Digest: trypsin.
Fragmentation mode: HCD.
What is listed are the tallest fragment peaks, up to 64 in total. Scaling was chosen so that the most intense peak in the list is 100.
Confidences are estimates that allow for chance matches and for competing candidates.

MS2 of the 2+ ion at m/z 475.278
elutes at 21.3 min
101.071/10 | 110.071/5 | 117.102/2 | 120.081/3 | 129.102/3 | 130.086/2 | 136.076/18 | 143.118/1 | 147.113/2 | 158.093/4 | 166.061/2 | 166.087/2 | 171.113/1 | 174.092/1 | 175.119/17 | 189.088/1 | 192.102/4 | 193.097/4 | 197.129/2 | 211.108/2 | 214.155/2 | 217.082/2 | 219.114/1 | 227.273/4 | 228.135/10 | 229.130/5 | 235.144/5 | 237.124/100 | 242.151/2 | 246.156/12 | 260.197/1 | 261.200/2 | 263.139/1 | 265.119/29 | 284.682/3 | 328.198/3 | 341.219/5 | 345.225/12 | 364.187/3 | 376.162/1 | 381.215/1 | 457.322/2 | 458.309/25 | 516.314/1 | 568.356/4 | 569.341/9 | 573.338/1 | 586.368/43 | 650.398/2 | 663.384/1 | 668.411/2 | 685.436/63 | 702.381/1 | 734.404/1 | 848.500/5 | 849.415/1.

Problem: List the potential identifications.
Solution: TYVQIVAR (almost certain)

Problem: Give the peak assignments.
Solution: 175.119 [y1 +R]; 246.156 [y2 +A]; 345.225 [y3 +V]; 458.309 [y4 +I]; 586.368 [y5 +Q]; 685.436 [y6 +V]; 848.500 [y7 +Y]; 265.119 [b2 +TY]; 364.187 [b3 +V]; 158.093 [y1-NH3]; 229.130 [y2-NH3]; 328.198 [y3-NH3]; 569.341 [y5-NH3]; 668.411 [y6-NH3]; 237.124 [a2]; 143.118 [int VA-CO]; 171.113 [int VA]; 214.155 [int QI-CO]; 228.135 [int VQ]; 235.144 [int YV-CO]; 242.151 [int QI]; 263.139 [int YV]; 341.219 [int VQI]; 101.071 [Imm-Q]; 136.076 [Imm-Y]